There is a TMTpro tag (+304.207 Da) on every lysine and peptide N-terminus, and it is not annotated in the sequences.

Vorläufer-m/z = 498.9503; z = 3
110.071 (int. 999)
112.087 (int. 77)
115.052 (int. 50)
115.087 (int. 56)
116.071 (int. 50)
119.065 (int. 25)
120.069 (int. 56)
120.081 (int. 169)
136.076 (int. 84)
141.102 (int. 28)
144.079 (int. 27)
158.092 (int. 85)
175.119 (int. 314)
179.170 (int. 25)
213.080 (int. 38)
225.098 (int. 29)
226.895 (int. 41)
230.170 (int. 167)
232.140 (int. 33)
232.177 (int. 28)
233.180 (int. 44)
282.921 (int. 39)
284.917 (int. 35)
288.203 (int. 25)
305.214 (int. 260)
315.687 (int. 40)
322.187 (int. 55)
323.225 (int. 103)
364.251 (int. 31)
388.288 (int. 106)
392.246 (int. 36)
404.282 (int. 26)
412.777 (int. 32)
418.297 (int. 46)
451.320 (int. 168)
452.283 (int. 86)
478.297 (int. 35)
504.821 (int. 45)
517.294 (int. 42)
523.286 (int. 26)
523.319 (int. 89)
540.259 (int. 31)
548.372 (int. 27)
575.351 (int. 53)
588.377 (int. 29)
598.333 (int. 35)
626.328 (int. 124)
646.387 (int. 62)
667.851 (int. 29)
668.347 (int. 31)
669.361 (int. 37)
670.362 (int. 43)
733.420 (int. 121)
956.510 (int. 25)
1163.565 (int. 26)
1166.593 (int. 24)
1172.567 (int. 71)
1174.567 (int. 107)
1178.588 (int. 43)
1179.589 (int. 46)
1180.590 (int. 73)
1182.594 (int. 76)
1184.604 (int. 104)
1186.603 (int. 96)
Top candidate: SKMFMSR [fairly confident]
PTMs: only the fixed ones
Formula: C53[13C]14H113N13[15N]4O16S2
Monoisotopic mass: 1493.8344 Da
Share of listed intensity explained: 21%
Bonds covered: 4 of 6
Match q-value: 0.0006
Measured neutral mass: 1493.829 Da
Order not shown by the fragments: F4-S6
Peak identities: 175.119 = y1; 540.259 = y4; 392.246 = b1; 412.777 = b2++; 478.297 = b3++; 158.092 = y1-NH3; 364.251 = a1; 112.087 = immonium R-NH3; 120.081 = immonium F; 305.214 = tag ion

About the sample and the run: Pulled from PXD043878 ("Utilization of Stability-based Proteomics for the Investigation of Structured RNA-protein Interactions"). Sampled organism(s): Homo sapiens. The sample: strain: LNCaP; material: nuclear lysate. Digestion of the proteins employed trypsin. Fragment spectra were generated by HCD and measured on Orbitrap Exploris 480.